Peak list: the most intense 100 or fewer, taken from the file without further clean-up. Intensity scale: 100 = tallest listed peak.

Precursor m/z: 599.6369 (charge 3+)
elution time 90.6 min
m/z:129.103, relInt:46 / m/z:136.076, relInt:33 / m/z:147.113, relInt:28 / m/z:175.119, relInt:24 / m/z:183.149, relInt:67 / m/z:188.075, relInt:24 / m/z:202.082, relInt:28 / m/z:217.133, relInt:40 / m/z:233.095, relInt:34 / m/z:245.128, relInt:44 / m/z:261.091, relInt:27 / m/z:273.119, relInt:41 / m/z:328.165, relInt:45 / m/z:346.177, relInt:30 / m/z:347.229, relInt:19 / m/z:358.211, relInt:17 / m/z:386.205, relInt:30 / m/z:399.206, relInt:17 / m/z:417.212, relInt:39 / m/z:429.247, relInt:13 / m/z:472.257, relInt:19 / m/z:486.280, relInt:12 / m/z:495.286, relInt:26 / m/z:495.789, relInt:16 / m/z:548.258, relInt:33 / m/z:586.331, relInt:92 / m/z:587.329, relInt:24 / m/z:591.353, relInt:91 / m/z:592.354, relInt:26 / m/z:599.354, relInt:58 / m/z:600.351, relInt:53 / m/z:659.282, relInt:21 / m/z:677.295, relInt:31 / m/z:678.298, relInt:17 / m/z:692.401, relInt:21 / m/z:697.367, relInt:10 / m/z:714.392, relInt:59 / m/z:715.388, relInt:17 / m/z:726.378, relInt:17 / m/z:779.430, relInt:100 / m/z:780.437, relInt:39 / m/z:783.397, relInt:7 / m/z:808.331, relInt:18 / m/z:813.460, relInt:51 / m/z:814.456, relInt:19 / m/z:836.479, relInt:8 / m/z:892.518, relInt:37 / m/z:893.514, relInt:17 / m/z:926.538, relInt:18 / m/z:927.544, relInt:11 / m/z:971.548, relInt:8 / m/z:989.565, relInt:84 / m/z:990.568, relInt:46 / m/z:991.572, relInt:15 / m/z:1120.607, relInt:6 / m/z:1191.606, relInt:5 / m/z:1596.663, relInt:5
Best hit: MEPFTAMPLSTPFSLK
Certainty: firm
Formula: C83H129N17O23S2 | Theoretical neutral mass: 1795.8889 Da | Precursor mass error: +0.0 ppm | Share of listed intensity explained: 52% | Cleavages seen: 9 of 15 | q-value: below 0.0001 | Order not shown by the fragments: M1-E2, P3-A6, P12-F13, S14-L15
Fragment annotation:
mz,ion
129.103,y1-H2O
147.113,y1
233.095,a2
261.091,b2
328.165,int(PFT-H2O)
346.177,int(PFT)
347.229,y3
417.212,int(PFTA)
486.280,y9-H2O(2+)
495.286,y9(2+)
495.789,y9(2+) isotope
548.258,int(PFTAM)
591.353,y5
592.354,y5 isotope
659.282,b6-H2O
677.295,b6
678.298,b6 isotope
692.401,y6
779.430,y7
780.437,y7 isotope
808.331,b7
892.518,y8
893.514,y8 isotope
971.548,y9-H2O
989.565,y9
990.568,y9 isotope
991.572,y9 2nd isotope
1120.607,y10

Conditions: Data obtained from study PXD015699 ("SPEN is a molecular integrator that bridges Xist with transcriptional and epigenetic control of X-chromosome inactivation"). The analysed material came from Mus musculus. Conditions of this sample: material: nuclear extract; extract: GFP-trap immunoprecipitate. Proteolysis: trypsin. Fragmentation was carried out by HCD, with Q Exactive HF-X as the instrument.